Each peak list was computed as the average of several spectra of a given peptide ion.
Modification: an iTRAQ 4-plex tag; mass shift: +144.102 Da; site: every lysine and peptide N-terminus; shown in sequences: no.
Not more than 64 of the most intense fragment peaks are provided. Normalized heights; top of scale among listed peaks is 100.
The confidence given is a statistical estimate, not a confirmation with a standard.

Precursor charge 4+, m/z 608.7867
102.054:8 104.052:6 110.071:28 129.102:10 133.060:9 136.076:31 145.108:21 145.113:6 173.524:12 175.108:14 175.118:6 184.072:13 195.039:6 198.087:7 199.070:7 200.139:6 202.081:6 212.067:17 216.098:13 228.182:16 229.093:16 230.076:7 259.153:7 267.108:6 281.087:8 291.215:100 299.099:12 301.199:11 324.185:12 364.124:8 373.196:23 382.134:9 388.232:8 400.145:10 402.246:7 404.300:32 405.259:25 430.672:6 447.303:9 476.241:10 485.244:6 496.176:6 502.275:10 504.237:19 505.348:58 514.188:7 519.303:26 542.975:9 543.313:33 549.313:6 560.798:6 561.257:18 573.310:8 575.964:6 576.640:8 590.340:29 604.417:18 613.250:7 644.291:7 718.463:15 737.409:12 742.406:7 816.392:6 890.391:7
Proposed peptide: NNMGTNNNFNNTNTFANNK
Match confidence: 0.99
Order not fixed by the main ion series: T5-N7, N8-T14
Peaks accounted for:
104.052  Imm-M
145.108  cleaved tag
259.153  b1
291.215  y1
373.196  b2
388.232  y2-NH3
405.259  y2
476.241  a3
502.275  y3-NH3
504.237  b3
519.303  y3
561.257  b4
573.310  y4-NH3
590.340  y4
644.291  b5-H2O
737.409  y5
890.391  b7

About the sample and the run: The origin of the sample is Plasmodium falciparum. The fragments were produced by HCD.